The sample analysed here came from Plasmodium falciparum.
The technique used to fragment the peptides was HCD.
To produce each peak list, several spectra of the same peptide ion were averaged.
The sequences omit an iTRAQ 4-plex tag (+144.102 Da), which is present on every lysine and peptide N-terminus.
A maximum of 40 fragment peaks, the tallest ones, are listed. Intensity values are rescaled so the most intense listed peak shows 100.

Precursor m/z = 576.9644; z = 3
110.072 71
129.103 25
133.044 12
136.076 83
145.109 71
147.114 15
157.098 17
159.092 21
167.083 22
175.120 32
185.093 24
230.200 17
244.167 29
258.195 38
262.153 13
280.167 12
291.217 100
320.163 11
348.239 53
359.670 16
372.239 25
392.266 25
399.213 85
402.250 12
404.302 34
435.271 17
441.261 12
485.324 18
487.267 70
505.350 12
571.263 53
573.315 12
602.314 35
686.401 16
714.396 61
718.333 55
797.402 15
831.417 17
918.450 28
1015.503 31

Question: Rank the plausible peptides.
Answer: INDNLPSLFGDHSR
Assignment confidence: 99%
Lower-ranked matches: -

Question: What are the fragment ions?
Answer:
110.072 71 imm H
129.103 25 n/a
133.044 12 n/a
136.076 83 n/a
145.109 71 whole tag
147.114 15 n/a
157.098 17 internal PS-28
159.092 21 n/a
167.083 22 internal PS-18
175.120 32 y1
185.093 24 internal PS
230.200 17 a1
244.167 29 n/a
258.195 38 b1
262.153 13 y2
280.167 12 n/a
291.217 100 n/a
320.163 11 n/a
348.239 53 n/a
359.670 16 y6^2
372.239 25 b2
392.266 25 n/a
399.213 85 y3
402.250 12 n/a
404.302 34 n/a
435.271 17 n/a
441.261 12 n/a
485.324 18 n/a
487.267 70 b3
505.350 12 n/a
571.263 53 y5
573.315 12 n/a
602.314 35 n/a
686.401 16 a5
714.396 61 b5
718.333 55 y6
797.402 15 n/a
831.417 17 y7
918.450 28 y8
1015.503 31 y9

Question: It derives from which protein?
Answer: Flap endonuclease 1 (FEN1, Q7K734), residues 525 to 538.